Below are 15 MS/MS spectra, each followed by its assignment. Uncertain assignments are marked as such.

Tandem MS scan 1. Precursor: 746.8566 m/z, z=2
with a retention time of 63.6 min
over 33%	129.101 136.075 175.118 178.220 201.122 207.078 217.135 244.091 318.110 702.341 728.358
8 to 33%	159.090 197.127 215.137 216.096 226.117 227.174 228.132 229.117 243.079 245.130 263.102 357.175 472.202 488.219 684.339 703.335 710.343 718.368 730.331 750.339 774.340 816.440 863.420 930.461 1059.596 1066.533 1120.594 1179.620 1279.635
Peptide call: MLDQTLLDLNEM[+57.0215]
Chance of being right: 35%
Other candidates: -
Peak assignments: [(207.08, "y1"), (245.13, "b2"), (488.22, "b4"), (702.34, "b6"), (930.46, "b8"), (318.11, "y2-H2O"), (774.34, "y6-NH3"), (684.34, "b6-H2O"), (217.14, "a2"), (357.18, "internal-LDQ"), (472.20, "internal-DLNE")]

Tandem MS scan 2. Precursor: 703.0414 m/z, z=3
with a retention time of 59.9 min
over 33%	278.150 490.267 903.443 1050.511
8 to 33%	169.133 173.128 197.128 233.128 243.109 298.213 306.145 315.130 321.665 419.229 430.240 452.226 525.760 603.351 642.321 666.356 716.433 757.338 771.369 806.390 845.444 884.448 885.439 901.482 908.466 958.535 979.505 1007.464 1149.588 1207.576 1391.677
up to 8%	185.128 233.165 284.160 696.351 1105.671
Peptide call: [+57.0215]-TFLALINQVFPAEEDSKK
Chance of being right: 75%
Other candidates: -
Peak assignments: [(806.39, "y7"), (903.44, "y8"), (452.23, "y8++"), (1050.51, "y9"), (525.76, "y9++"), (1149.59, "y10"), (1391.68, "y12"), (696.35, "y12++"), (901.48, "y16++"), (306.15, "b2"), (419.23, "b3"), (490.27, "b4"), (603.35, "b5"), (716.43, "b6"), (958.54, "b8"), (885.44, "y8-H2O"), (278.15, "a2"), (185.13, "internal-LA"), (243.11, "internal-NQ"), (298.21, "internal-LAL")]

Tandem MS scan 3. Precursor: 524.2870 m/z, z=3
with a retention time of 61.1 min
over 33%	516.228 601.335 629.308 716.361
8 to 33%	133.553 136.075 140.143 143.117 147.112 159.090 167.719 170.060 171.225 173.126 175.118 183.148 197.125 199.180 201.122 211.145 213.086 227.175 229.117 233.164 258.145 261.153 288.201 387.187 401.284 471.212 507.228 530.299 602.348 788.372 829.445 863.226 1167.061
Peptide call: [+57.0215]-SLEELLLDANQLR
Chance of being right: 65%
Other candidates: SLE[+57.0215]ELLLDANQLR (5%)
Peak assignments, taking the likeliest candidate: [(175.12, "y1"), (288.20, "y2"), (530.30, "y4"), (601.34, "y5"), (716.36, "y6"), (829.45, "y7"), (258.15, "b2"), (387.19, "b3"), (516.23, "b4"), (629.31, "b5"), (199.18, "internal-LL-CO"), (201.12, "internal-LD-CO"), (227.18, "internal-LL"), (229.12, "internal-LD")]

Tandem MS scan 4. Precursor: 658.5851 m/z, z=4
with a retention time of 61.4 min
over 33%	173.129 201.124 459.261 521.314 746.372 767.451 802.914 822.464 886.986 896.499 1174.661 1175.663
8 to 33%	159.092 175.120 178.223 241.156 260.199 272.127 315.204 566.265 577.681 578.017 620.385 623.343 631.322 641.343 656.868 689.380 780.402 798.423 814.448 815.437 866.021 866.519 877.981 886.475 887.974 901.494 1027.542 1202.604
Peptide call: FKDVAGC[+71.0371]EEAKLEIMEFVNFLK
Chance of being right: 30%
Other candidates: -
Peak assignments: [(260.20, "y2"), (521.31, "y4"), (620.39, "y5"), (767.45, "y6"), (896.50, "y7"), (1027.54, "y8"), (746.37, "b13++"), (802.91, "b14++")]

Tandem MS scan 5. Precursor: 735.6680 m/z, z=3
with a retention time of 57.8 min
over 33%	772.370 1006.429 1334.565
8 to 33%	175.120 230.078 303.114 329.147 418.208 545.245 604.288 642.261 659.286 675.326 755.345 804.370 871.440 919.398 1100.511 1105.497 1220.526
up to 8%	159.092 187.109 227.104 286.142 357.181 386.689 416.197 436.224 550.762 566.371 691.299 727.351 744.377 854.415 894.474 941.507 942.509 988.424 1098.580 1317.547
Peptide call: C[+71.0371]GALENLVNDVSDEAWNER
Chance of being right: 70%
Other candidates: -
Peak assignments: [(175.12, "y1"), (418.21, "y3"), (604.29, "y4"), (675.33, "y5"), (804.37, "y6"), (919.40, "y7"), (1006.43, "y8"), (1105.50, "y9"), (1220.53, "y10"), (1334.57, "y11"), (303.11, "b3"), (416.20, "b4"), (545.25, "b5"), (659.29, "b6"), (772.37, "b7"), (871.44, "b8"), (1100.51, "b10"), (988.42, "y8-H2O"), (1317.55, "y11-NH3"), (642.26, "b6-NH3"), (755.35, "b7-NH3"), (854.42, "b8-NH3"), (744.38, "a7"), (187.11, "internal-VS"), (230.08, "internal-ND"), (329.15, "internal-VND"), (357.18, "internal-LEN"), (159.09, "imm(W)")]

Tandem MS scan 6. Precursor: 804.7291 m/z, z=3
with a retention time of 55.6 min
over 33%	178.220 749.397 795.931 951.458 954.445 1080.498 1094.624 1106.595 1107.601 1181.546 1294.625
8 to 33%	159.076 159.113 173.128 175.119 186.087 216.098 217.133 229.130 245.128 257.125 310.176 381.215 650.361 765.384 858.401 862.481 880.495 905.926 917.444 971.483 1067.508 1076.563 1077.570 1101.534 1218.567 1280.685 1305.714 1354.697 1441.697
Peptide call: SVNESLNNLFITEE[+57.0215]DYQALR
Chance of being right: 40%
Other candidates: -
Peak assignments: [(175.12, "y1"), (650.36, "y5"), (765.38, "y6"), (951.46, "y7"), (1080.50, "y8"), (1181.55, "y9"), (1294.63, "y10"), (1441.70, "y11"), (858.40, "b8"), (971.48, "b9"), (954.45, "b9-NH3"), (1101.53, "b10-NH3"), (159.11, "a2")]

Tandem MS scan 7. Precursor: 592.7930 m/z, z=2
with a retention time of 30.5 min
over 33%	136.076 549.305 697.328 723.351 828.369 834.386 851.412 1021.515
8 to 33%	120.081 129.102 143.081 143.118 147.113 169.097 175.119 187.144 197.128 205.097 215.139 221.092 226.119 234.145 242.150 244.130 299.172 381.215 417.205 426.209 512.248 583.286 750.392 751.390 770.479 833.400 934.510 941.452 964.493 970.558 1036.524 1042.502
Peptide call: AATLMNAYSSR
Chance of being right: 99%
Other candidates: -
Error: +5.0 ppm
Cleavages seen: 7 of 10
Peak assignments: [(175.12, "y1"), (512.25, "y4"), (583.29, "y5"), (697.33, "y6"), (828.37, "y7"), (941.45, "y8"), (1042.50, "y9"), (143.08, "b2"), (244.13, "b3"), (226.12, "b3-H2O"), (136.08, "imm(Y)")]

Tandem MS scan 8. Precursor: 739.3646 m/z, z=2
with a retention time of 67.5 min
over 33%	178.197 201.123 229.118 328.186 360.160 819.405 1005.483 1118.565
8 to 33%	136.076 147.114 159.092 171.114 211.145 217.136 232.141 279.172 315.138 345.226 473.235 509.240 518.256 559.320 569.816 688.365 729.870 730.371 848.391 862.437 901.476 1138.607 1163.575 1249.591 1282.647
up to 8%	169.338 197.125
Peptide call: not identified

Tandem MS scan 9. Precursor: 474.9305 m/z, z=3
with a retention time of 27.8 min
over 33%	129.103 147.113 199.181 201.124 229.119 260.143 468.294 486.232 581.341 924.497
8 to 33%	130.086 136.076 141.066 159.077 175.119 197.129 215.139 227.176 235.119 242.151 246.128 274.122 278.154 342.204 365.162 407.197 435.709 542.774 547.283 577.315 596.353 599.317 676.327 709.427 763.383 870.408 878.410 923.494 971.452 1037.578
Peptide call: VC[+71.0371]LLDVQPHTVK
Chance of being right: 40%
Other candidates: -
Peak assignments: [(147.11, "y1"), (581.34, "y5"), (923.49, "y8"), (274.12, "b2"), (129.10, "y1-H2O"), (130.09, "y1-NH3"), (246.13, "a2")]

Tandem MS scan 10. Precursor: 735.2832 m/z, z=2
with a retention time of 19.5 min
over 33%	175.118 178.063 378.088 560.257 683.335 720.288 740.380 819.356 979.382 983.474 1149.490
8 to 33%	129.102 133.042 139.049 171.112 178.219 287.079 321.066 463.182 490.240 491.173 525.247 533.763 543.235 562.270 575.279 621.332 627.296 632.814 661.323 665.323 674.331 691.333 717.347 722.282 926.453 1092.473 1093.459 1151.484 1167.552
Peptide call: C[+57.0215]C[+57.0215]GLC[+57.0215]VC[+57.0215]PC[+71.0371]NR
Chance of being right: 70%
Other candidates: -
Peak assignments: [(175.12, "y1"), (560.26, "y4"), (720.29, "y5"), (819.36, "y6"), (979.38, "y7"), (1092.47, "y8"), (1149.49, "y9"), (321.07, "b2"), (378.09, "b3"), (491.17, "b4"), (543.24, "y4-NH3"), (133.04, "a1"), (171.11, "internal-GL")]

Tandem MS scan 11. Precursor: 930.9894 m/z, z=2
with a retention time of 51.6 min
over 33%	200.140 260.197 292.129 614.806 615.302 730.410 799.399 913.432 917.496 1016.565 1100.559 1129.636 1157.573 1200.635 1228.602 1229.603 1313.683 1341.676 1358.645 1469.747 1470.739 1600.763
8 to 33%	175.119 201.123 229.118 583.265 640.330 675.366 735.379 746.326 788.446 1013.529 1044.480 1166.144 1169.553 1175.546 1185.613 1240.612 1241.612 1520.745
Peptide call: VGEDLRQDMLALQMIK at M+1
Chance of being right: 99%
Other candidates: -
Cleavages seen: 8 of 15
Peak assignments: [(260.20, "y2"), (730.41, "y12++"), (913.43, "b8"), (1044.48, "b9"), (1157.57, "b10"), (1228.60, "b11"), (614.81, "b11++"), (1341.68, "b12"), (1469.75, "b13"), (735.38, "b13++"), (1600.76, "b14"), (1313.68, "a12"), (615.30, "b11++ isotope"), (1229.60, "b11 isotope"), (1470.74, "b13 isotope")]

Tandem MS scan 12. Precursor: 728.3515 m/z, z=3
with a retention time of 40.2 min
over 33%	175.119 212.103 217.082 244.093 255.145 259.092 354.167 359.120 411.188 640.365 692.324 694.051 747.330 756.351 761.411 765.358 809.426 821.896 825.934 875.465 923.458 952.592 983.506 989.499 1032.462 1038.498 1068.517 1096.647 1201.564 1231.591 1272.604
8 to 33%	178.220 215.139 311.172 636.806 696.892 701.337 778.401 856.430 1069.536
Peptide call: EYIAQMSQLEGGPGSTTISGR at M+1
Chance of being right: 45%
Other candidates: EYIAQMSQ[+0.9840]LEGGPGSTTISGR (5%); EYIAQ[+0.9840]MSQLEGGPGSTTISGR (5%)
Peak assignments, taking the likeliest candidate: [(175.12, "y1"), (778.40, "y8"), (875.47, "y9"), (989.50, "y11")]

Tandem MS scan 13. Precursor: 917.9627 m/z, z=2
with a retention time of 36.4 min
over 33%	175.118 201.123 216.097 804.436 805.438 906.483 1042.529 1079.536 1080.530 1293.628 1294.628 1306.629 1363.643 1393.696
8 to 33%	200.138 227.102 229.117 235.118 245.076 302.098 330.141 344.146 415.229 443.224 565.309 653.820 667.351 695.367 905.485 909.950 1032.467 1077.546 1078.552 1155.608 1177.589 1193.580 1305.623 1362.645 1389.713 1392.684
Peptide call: SQNIVTDSSSLSAE[+57.0215]AIR
Chance of being right: 35%
Other candidates: -
Peak assignments: [(175.12, "y1"), (1077.55, "y10"), (1293.63, "y12"), (1392.68, "y13"), (216.10, "b2"), (330.14, "b3"), (443.22, "b4"), (415.23, "a4"), (1078.55, "y10 isotope")]

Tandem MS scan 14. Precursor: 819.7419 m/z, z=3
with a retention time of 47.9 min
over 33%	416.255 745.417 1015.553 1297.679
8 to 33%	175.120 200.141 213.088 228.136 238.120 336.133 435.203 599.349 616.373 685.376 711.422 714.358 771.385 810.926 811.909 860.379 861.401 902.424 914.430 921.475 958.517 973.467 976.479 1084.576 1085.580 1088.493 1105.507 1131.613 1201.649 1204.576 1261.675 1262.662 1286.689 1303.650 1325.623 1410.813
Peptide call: LDPTC[+71.0371]LGMADPASVGNVETVPATK
Chance of being right: 35%
Other candidates: -
Peak assignments: [(416.26, "y4"), (616.37, "y6"), (745.42, "y7"), (958.52, "y9"), (1015.55, "y10"), (1201.65, "y12"), (685.38, "y14++"), (714.36, "b6"), (771.39, "b7"), (902.42, "b8"), (973.47, "b9"), (1088.49, "b10"), (599.35, "y6-NH3"), (1325.62, "b13-H2O"), (213.09, "internal-DP")]

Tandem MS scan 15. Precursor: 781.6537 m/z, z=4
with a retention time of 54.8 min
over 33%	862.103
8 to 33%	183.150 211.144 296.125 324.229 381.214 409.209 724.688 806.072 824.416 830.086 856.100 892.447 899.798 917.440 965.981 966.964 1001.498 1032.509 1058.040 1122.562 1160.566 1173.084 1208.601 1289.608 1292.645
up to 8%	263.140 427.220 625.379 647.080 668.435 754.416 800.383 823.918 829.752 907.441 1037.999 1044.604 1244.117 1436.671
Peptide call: ESPLLPAATELAFHTVNC[+57.0215]SALNAE[+14.0157]ELRR
Chance of being right: 15%
Other candidates: ESPLLPAATELAFHTVNC[+57.0215]SALNAEE[+14.0157]LRR (15%); ESPLLPAATELAFHTVNC[+57.0215]SALNAEELR[+14.0157]R (10%)
Peak assignments, taking the likeliest candidate: [(823.92, "y14++"), (892.45, "y15++"), (965.98, "y16++"), (1001.50, "y17++"), (1058.04, "y18++"), (1122.56, "y19++"), (1173.08, "y20++"), (1208.60, "y21++"), (806.07, "y21+++"), (1244.12, "y22++"), (829.75, "y22+++"), (1292.65, "y23++"), (862.10, "y23+++"), (899.80, "y24+++"), (427.22, "b4"), (296.13, "b3-H2O"), (409.21, "b4-H2O"), (1160.57, "b22-NH3++"), (183.15, "internal-PL-CO"), (211.14, "internal-PL"), (324.23, "internal-PLL"), (824.42, "y14++ isotope"), (830.09, "y22+++ isotope")]

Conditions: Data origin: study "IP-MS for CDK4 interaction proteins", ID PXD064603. The sample originates from Homo sapiens. Sample conditions: strain: HEK-293T; material: cells; genotype: Flag empty vector; treatment: anti-Flag immunoprecipitation; time: 48 h after transfection; extract: Flag M2-agarose pull-down, SDS-PAGE. Protease: trypsin. Fragment spectra were generated by HCD and measured on Orbitrap Fusion Lumos.